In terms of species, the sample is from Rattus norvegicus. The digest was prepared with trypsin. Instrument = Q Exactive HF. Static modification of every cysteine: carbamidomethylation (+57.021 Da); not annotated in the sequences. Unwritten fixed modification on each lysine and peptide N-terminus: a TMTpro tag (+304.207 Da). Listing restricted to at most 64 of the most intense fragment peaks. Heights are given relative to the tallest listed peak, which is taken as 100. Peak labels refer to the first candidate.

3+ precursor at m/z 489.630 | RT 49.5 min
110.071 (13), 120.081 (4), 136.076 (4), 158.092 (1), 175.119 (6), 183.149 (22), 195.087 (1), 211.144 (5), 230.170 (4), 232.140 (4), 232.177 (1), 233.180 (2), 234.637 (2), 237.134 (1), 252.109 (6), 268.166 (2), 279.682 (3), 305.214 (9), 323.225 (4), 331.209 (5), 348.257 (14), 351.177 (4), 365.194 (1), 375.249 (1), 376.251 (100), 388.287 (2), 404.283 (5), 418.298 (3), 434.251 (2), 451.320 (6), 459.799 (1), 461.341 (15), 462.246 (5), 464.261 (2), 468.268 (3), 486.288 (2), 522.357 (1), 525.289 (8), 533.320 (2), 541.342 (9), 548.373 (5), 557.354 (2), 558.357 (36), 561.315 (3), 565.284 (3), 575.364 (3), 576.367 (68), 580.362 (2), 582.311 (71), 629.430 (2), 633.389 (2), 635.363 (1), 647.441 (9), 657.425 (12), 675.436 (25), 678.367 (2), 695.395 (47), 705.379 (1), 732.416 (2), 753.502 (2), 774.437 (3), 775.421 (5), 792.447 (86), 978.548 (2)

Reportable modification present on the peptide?
No, none.

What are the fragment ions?
175.119 y_1; 232.140 y_2; 331.209 y_3; 468.268 y_4; 234.637 y_4^2; 525.289 y_5; 582.311 y_6; 695.395 y_7; 792.447 y_8; 978.548 y_10; 376.251 b_1; 576.367 b_3; 675.436 b_4; 158.092 y_1-17; 565.284 y_6-17; 678.367 y_7-17; 775.421 y_8-17; 558.357 b_3-18; 657.425 b_4-18; 348.257 a_1; 461.341 a_2; 548.373 a_3; 647.441 a_4; 183.149 int(PL-28); 195.087 int(GH); 211.144 int(PL); 237.134 int(HV); 252.109 int(GGH); 268.166 int(PLG); 351.177 int(GGHV); 365.194 int(LGGH); 462.246 int(PLGGH); 561.315 int(PLGGHV); 110.071 Imm-H; 305.214 intact tag

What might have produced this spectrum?
AISVPLGGHVGR
How sure: 99%